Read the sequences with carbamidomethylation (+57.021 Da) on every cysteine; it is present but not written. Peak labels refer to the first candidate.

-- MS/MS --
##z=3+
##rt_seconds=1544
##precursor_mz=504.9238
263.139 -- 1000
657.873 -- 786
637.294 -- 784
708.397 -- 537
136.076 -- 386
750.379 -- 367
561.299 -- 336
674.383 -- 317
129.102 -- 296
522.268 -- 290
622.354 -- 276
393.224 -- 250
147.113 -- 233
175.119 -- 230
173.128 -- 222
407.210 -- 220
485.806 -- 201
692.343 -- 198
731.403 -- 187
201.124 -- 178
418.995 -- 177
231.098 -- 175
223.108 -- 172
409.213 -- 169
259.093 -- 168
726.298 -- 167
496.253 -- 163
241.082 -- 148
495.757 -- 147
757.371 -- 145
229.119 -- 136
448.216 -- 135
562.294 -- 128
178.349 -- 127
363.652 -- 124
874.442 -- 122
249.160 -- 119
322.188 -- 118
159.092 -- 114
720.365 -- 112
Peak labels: nothing assigned
Leading candidate: unknown
Precursor neutral mass: 1511.750 Da

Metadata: Sample organism: Arabidopsis thaliana. Conditions of this sample: material: whole seedlings; time: 11 days old. Digest: trypsin. Mass spectrometer: Orbitrap Fusion Lumos. Fragmentation method: HCD.